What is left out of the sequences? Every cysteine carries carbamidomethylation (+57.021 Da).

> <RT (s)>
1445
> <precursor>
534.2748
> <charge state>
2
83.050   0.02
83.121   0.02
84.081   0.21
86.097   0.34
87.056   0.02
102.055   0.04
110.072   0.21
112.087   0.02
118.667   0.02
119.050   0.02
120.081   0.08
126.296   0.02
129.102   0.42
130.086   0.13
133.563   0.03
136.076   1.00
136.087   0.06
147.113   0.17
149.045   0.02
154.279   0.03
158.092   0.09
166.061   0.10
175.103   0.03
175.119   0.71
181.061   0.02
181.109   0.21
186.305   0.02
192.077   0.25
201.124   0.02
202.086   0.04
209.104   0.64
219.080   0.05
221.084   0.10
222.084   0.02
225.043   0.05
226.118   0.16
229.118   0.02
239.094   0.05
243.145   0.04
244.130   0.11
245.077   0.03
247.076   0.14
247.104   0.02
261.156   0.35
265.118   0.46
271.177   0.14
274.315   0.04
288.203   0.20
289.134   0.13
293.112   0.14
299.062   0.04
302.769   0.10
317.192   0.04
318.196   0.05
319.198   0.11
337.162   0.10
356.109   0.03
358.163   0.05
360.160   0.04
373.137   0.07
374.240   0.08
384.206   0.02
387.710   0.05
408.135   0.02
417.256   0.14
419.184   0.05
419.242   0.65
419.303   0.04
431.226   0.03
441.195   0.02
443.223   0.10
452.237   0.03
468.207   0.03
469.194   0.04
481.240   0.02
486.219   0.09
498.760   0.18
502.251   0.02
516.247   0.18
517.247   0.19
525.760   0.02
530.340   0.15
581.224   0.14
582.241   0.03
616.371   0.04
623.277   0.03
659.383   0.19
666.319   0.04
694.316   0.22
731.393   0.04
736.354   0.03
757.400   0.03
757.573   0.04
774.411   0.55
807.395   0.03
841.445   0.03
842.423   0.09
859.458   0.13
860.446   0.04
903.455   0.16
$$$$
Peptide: AHQDELINK [very strong, 99%]
Chemical formula: C45H74N14O16
Calculated monoisotopic mass: 1066.5407 Da
Precursor error: -5.3 ppm
Precursor neutral mass: 1066.535 Da
Fragment assignments: 84.081 imm K-NH3 | 86.097 imm L/I | 87.056 imm N | 102.055 imm E | 110.072 imm H | 129.102 y(1)-H2O | 130.086 y(1)-NH3 | 147.113 y(1) | 181.109 a(2) | 209.104 b(2) | 243.145 y(2)-H2O | 244.130 y(2)-NH3 | 261.156 y(2) | 337.162 b(3) | 358.163 int. DEL | 373.137 int. QDE | 374.240 y(3) | 486.219 int. QDEL | 498.760 y(8)(2+) | 525.760 p-NH3(2+) | 616.371 y(5) | 666.319 a(6) | 694.316 b(6) | 731.393 y(6) | 807.395 b(7) | 841.445 y(7)-H2O | 842.423 y(7)-NH3 | 859.458 y(7)

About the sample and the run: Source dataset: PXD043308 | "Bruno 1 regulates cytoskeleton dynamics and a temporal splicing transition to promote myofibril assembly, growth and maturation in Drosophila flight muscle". The sample comes from Drosophila melanogaster. The study examines how the CELF family RNA-binding protein Bruno 1 (Bru1) controls myofibril assembly, growth and maturation and a developmental splicing transition in Drosophila indirect flight muscle. Whole-proteome label-free mass spectrometry compared control (w1118) and bru1 mutant (bru1M2) flight muscle at 72 h after puparium formation and in 1-day adults, with 4 biological replicates per genotype, alongside mRNA-Seq. Conditions of this sample: material: flight muscle. Enzyme: trypsin. For these measurements the instrument was Q Exactive HF and fragmentation was done by HCD.